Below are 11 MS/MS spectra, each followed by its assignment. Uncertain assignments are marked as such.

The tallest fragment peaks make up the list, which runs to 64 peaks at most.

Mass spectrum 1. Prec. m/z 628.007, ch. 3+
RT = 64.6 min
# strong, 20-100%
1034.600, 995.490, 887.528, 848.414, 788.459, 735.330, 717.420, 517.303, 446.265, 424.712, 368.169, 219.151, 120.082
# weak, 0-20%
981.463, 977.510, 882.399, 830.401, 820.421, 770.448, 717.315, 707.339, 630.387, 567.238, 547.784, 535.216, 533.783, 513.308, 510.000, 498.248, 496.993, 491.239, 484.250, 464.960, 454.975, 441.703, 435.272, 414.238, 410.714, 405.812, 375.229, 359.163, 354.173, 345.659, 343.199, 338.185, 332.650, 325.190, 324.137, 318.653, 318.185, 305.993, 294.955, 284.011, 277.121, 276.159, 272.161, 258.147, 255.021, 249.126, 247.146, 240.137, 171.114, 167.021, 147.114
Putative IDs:
1. (ac)-VHC(cam)QPAIFVASLAAVEK (0.99)
Calculated monoisotopic mass: 1880.9819 Da | Explained intensity: 80%
Fragment matches: 788.459 y8+ | 848.414 b7+ | 735.330 b6+ | 120.082 immonium F | 717.420 y7+ | 887.528 y9+ | 995.490 b8+ | 1034.600 y10+ | 517.303 y5+ | 368.169 b6++ | 219.151 int. FV-CO | 424.712 b7++ | 446.265 y4+ | 498.248 b8++ | 332.650 b5++ | 630.387 y6+ | 567.238 b4+ | 276.159 y2+ | 375.229 y3+ | 324.137 b5-NH3++ | 343.199 int. ASLA | 247.146 int. FV | 258.147 y2-H2O+ | 707.339 a6+ | 547.784 b9++ | 717.315 b6-H2O+ | 820.421 a7+ | 171.114 int. VA | 770.448 y8-H2O+ | 147.114 y1+ | 272.161 int. ASL | 359.163 b6-H2O++ | 830.401 b7-H2O+ | 318.185 int. FVA

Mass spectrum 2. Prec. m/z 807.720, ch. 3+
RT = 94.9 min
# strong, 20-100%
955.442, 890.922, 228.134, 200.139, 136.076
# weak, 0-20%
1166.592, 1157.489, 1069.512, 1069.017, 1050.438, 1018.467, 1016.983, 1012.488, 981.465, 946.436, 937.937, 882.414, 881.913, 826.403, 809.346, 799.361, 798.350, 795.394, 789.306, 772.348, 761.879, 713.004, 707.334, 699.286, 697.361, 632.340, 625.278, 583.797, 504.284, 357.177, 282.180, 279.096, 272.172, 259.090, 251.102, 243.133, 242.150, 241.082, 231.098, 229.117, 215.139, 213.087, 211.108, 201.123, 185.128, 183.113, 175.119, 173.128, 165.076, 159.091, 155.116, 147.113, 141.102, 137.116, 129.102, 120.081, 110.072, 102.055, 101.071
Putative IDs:
1. QRNLEEEENLGKGEYQESLR (0.90)
Calculated monoisotopic mass: 2420.1568 Da | Explained intensity: 41%
Fragment matches: 955.442 y16++ | 890.922 y15++ | 136.076 immonium Y | 946.436 y16-H2O++ | 102.055 immonium E | 981.465 y8+ | 826.403 y14++ | 357.177 int. NLE | 175.119 y1+ | 761.879 y13++ | 795.394 y6+ | 1166.592 y10+ | 583.797 y10++ | 1069.512 y18++ iso1 | 882.414 y15-NH3++ | 101.071 a1+ | 881.913 y15-H2O++ | 697.361 y12++ | 1069.017 y18++ | 504.284 y4+ | 632.340 y5+

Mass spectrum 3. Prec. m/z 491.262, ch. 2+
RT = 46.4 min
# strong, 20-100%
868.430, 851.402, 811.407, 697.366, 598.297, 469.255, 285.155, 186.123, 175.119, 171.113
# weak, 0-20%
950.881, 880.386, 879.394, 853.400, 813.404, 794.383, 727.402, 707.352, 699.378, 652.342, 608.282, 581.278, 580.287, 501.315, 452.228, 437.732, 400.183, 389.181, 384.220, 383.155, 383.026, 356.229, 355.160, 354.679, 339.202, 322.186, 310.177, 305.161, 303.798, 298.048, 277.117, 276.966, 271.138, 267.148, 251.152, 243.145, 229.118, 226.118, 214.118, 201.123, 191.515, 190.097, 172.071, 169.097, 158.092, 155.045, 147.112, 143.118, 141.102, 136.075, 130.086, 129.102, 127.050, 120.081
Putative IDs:
1. LGNVEFFR (0.99)
Calculated monoisotopic mass: 980.5080 Da | Explained intensity: 84%
Fragment matches: 868.430 y7+ | 598.297 y4+ | 469.255 y3+ | 697.366 y5+ | 811.407 y6+ | 285.155 b3+ | 851.402 y7-NH3+ | 171.113 b2+ | 175.119 y1+ | 186.123 int. NV-CO | 322.186 y2+ | 356.229 a4+ | 120.081 immonium F | 580.287 y4-H2O+ | 143.118 a2+ | 305.161 y2-NH3+ | 794.383 y6-NH3+ | 172.071 int. GN | 452.228 y3-NH3+ | 214.118 int. NV | 158.092 y1-NH3+ | 229.118 int. VE | 201.123 int. VE-CO | 400.183 int. GNVE | 384.220 b4+ | 271.138 int. GNV | 277.117 int. EF

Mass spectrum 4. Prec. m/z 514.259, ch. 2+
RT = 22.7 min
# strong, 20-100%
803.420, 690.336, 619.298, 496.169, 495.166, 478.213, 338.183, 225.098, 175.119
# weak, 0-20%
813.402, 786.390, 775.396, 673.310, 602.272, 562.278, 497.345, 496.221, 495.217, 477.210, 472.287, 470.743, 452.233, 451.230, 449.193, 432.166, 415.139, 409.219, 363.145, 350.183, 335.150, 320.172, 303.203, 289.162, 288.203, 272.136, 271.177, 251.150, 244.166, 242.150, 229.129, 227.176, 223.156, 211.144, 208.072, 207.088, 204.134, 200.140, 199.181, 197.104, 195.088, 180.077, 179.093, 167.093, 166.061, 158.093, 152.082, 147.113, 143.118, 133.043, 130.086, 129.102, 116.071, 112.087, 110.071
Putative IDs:
1. SHIAGLC(cam)NR (0.99)
Calculated monoisotopic mass: 1026.5029 Da | Explained intensity: 60%
Fragment matches: 225.098 b2+ | 690.336 y6+ | 803.420 y7+ | 175.119 y1+ | 338.183 b3+ | 619.298 y5+ | 197.104 a2+ | 110.071 immonium H | 223.156 int. HI-CO | 158.093 y1-NH3+ | 251.150 int. HI | 432.166 y3-NH3+ | 207.088 b2-H2O+ | 320.172 b3-H2O+ | 673.310 y6-NH3+ | 470.743 y8++ | 272.136 y2-NH3+ | 786.390 y7-NH3+ | 449.193 y3+ | 562.278 y4+ | 409.219 b4+ | 602.272 y5-NH3+ | 112.087 immonium R-NH3 | 242.150 int. IAG | 289.162 y2+ | 133.043 immonium C(cam)

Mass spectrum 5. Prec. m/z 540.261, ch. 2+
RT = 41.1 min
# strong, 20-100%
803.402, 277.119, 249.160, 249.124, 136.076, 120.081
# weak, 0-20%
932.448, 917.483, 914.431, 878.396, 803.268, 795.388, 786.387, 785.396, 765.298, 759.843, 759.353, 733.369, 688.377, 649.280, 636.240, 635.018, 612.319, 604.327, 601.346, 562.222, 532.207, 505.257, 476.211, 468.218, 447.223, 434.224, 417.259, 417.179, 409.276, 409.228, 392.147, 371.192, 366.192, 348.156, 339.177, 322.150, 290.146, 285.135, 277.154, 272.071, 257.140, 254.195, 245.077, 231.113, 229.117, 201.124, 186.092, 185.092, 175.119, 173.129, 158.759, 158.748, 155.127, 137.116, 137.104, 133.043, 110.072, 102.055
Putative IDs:
1. FEN(deam)LVWDR (0.99)
Calculated monoisotopic mass: 1078.5084 Da | Explained intensity: 53%
Fragment matches: 120.081 immonium F | 249.124 a2+ | 803.402 y6+ | 277.119 b2+ | 688.377 y5+ | 932.448 y7+ | 102.055 immonium E | 290.146 y2+ | 914.431 y7-H2O+ | 201.124 int. N(deam)L-CO | 175.119 y1+ | 785.396 y6-H2O+ | 392.147 b3+ | 245.077 int. EN(deam) | 229.117 int. N(deam)L

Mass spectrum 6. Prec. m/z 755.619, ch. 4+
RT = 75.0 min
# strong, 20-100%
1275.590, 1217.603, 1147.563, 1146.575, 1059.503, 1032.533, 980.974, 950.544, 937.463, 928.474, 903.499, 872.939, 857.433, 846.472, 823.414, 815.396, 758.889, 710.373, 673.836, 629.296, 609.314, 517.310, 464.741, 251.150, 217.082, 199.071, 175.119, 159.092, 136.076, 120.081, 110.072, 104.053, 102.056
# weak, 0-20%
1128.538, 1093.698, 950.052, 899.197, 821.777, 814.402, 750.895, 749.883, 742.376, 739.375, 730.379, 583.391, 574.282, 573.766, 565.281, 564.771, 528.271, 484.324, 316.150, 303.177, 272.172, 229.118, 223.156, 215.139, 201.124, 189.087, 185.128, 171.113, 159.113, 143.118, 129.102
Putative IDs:
1. LREELSEAMSEVEGLEANEGSKTLQRN (0.99)
Calculated monoisotopic mass: 3018.4564 Da | Explained intensity: 66%
Fragment matches: 928.474 b8+ | 823.414 y15++ | 758.889 y14++ | 903.499 y8+ | 857.433 b7+ | 104.053 immonium M | 217.082 int. SE | 1146.575 y10+ | 102.056 immonium E | 1059.503 b9+ | 629.296 b11-H2O++ | 1275.590 b11+ | 872.939 y16++ | 609.314 y11++ | 464.741 b8++ | 1032.533 y9+ | 937.463 b17++ | 673.836 y12++ | 846.472 y7+ | 980.974 y18++ | 710.373 b6-H2O+ | 1217.603 y11+ | 199.071 int. SE-H2O | 814.402 y15-H2O++ | 528.271 b4+ | 730.379 y13++ | 564.771 b10-H2O++ | 573.766 b10++ | 189.087 int. SE-CO | 1128.538 b10-H2O+ | 316.150 int. SEV | 201.124 int. LS | 171.113 int. GL | 565.281 y10-NH3++ | 229.118 int. EV | 143.118 int. GL-CO | 749.883 y14-H2O++ | 215.139 int. TL

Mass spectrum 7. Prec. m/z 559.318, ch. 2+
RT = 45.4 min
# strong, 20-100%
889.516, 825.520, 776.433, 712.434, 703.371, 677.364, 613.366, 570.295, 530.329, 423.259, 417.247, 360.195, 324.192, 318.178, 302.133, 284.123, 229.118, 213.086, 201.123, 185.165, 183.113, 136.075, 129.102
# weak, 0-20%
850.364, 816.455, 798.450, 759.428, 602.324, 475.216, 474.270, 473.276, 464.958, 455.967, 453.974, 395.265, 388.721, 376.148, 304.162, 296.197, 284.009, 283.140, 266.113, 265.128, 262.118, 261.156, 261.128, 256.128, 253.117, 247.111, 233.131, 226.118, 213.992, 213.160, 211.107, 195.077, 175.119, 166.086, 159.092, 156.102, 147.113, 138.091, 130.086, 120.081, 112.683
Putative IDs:
1. EVLVM(ox)LVGNK (0.99)
Calculated monoisotopic mass: 1116.6213 Da | Explained intensity: 66%
Fragment matches: 201.123 a2+ | 677.364 y6+ | 613.366 y6-CH4SO+ | 318.178 y3+ | 530.329 y5+ | 185.165 int. VL-CO | 776.433 y7+ | 417.247 y4+ | 229.118 b2+ | 825.520 y8-CH4SO+ | 324.192 b3-H2O+ | 360.195 int. LVM(ox) | 129.102 y1-H2O+ | 712.434 y7-CH4SO+ | 423.259 b4-H2O+ | 570.295 b5-H2O+ | 889.516 y8+ | 211.107 b2-H2O+ | 147.113 y1+ | 247.111 int. VM(ox) | 213.160 int. VL | 261.156 y2+ | 388.721 y7++ | 130.086 y1-NH3+ | 473.276 int. LVM(ox)L | 233.131 int. M(ox)L-CO | 261.128 int. M(ox)L

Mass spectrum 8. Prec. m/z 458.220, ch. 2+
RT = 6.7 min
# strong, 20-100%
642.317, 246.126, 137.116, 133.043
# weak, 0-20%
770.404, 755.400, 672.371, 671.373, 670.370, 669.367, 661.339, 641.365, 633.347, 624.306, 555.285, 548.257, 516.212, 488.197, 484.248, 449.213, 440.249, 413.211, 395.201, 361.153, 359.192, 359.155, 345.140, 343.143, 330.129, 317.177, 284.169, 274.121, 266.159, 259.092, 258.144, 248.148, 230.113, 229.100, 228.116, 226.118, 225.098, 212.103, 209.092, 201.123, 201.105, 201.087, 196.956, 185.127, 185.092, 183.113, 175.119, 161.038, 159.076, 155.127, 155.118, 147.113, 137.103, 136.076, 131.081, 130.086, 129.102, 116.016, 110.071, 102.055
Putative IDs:
1. C(cam)LSAAHEK (0.98)
Calculated monoisotopic mass: 914.4280 Da | Explained intensity: 56%
Fragment matches: 246.126 a2+ | 642.317 y6+ | 133.043 a1+ | 129.102 y1-H2O+ | 484.248 y4+ | 110.071 immonium H | 395.201 y3-H2O+ | 555.285 y5+ | 147.113 y1+ | 130.086 y1-NH3+ | 755.400 y7+ | 274.121 b2+ | 230.113 int. SAA | 159.076 int. SA | 102.055 immonium E | 183.113 int. LS-H2O | 413.211 y3+ | 361.153 b3+ | 258.144 y2-H2O+ | 624.306 y6-H2O+ | 201.123 int. LS | 131.081 int. SA-CO | 343.143 b3-H2O+ | 449.213 prec-H2O++ | 212.103 int. SAA-H2O

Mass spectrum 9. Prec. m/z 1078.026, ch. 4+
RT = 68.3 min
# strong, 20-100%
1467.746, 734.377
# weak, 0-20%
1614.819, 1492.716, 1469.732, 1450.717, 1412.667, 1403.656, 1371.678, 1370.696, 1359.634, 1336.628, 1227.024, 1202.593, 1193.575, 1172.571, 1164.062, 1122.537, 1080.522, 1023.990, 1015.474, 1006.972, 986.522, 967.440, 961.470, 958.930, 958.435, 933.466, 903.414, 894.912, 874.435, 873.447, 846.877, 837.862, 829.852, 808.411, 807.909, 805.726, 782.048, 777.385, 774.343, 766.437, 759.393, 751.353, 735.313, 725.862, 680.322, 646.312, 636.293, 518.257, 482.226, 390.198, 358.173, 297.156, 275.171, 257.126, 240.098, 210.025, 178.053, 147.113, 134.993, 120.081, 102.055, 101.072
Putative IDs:
1. C(cam)VRIKTESEEAC(cam)TEIQLLTTASSSFPPASELNLQQDQK (0.90)
Calculated monoisotopic mass: 4308.0890 Da | Explained intensity: 63%
Fragment matches: 734.377 y13++ | 1467.746 y13+ | 120.081 immonium F | 1370.696 y12+ | 873.447 y7+ | 646.312 y5+ | 275.171 y2+ | 390.198 y3+ | 1015.474 b17-H2O++ | 808.411 y14++ iso1 | 1202.593 y10+ | 518.257 y4+ | 986.522 y8+ | 725.862 y13-NH3++ | 807.909 y14++ | 147.113 y1+ | 1450.717 y13-NH3+ | 482.226 int. PPASE | 894.912 b15-H2O++ | 759.393 y6+ | 1412.667 b25-H2O++ | 1614.819 y14+ | 774.343 b13-NH3++ | 101.072 immonium Q | 102.055 immonium E | 257.126 int. QQ

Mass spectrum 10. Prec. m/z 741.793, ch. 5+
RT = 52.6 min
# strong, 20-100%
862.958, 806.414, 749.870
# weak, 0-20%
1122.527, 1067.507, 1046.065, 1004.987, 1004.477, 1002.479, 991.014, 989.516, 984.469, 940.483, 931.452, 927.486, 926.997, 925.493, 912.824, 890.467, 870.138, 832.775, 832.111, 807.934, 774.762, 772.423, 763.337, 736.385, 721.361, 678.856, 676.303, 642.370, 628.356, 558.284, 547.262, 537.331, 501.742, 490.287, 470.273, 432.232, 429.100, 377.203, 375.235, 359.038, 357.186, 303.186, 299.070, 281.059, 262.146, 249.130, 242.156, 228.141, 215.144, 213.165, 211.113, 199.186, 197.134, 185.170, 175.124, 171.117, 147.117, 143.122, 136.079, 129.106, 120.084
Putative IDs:
1. (ac)-PFAKIRRVQELC(cam)AGALQLLGYRPVYSEDEQR (0.55)
Fragment matches: 926.997 b16++ | 763.337 y6+ | 676.303 y5+ | 1122.527 y9+

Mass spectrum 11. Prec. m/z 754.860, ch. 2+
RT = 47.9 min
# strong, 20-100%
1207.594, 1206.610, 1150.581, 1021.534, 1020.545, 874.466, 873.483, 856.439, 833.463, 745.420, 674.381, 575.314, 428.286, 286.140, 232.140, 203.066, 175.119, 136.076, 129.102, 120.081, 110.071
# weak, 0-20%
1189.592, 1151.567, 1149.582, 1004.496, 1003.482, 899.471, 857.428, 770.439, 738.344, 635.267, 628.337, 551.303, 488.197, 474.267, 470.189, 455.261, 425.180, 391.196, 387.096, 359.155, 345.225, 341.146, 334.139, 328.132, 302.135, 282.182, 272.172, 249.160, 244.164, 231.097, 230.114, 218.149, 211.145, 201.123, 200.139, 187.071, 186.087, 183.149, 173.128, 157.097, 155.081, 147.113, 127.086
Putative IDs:
1. SDVGEFQ(deam)AVTELGR (0.95)
Calculated monoisotopic mass: 1507.7155 Da | Explained intensity: 60%
Fragment matches: 745.420 y7+ | 1021.534 y9+ | 575.314 y5+ | 1207.594 y11+ | 874.466 y8+ | 674.381 y6+ | 120.081 immonium F | 175.119 y1+ | 1150.581 y10+ | 286.140 int. VGE | 203.066 b2+ | 129.102 int. VG-CO | 232.140 y2+ | 345.225 y3+ | 1004.496 y9-NH3+ | 474.267 y4+ | 187.071 int. GE | 334.139 int. GEF | 488.197 b5+ | 302.135 b3+ | 857.428 y8-NH3+ | 359.155 b4+ | 635.267 b6+ | 201.123 int. VT | 157.097 int. VG | 173.128 int. VT-CO | 341.146 b4-H2O+ | 1189.592 y11-H2O+ | 231.097 int. TE | 470.189 b5-H2O+

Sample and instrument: Material from Homo sapiens was analysed. Spectra were acquired by HCD fragmentation.